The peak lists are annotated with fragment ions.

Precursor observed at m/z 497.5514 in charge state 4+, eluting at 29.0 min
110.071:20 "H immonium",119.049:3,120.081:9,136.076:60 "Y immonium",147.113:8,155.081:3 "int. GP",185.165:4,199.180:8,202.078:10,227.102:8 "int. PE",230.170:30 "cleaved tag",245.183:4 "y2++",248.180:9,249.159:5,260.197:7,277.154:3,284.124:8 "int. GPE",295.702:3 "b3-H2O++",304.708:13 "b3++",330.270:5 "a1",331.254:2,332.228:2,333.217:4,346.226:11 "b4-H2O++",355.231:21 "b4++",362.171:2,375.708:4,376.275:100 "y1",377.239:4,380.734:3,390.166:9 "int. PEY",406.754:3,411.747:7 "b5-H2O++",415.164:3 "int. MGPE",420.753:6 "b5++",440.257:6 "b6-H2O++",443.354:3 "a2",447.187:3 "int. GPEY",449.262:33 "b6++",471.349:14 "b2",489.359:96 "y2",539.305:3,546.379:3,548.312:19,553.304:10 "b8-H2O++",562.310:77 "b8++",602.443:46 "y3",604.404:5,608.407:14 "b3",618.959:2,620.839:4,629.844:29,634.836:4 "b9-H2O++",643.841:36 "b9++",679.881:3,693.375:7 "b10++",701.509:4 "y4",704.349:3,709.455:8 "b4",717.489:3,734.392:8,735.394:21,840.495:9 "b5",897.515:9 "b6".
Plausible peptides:
- K(tmt)IHTMGPEYVIIK(tmt): 80%
- (tmt)-KIHTMGPEYVIIK(tmt): 20%
The doubt is over which residue is modified.
Observed mass: 1986.176 Da

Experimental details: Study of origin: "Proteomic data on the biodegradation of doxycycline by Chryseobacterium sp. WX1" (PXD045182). The sample derives from Chryseobacterium sp. P567. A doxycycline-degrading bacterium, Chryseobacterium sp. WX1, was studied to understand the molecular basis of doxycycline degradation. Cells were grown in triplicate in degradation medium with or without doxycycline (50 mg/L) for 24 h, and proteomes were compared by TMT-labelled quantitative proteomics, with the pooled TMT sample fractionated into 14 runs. Conditions of this sample: strain: WX1; material: cells; time: 24 h; medium: doxycycline degradation medium. The digesting enzyme was trypsin. Mass spectrometer Orbitrap Exploris 480, fragmentation HCD.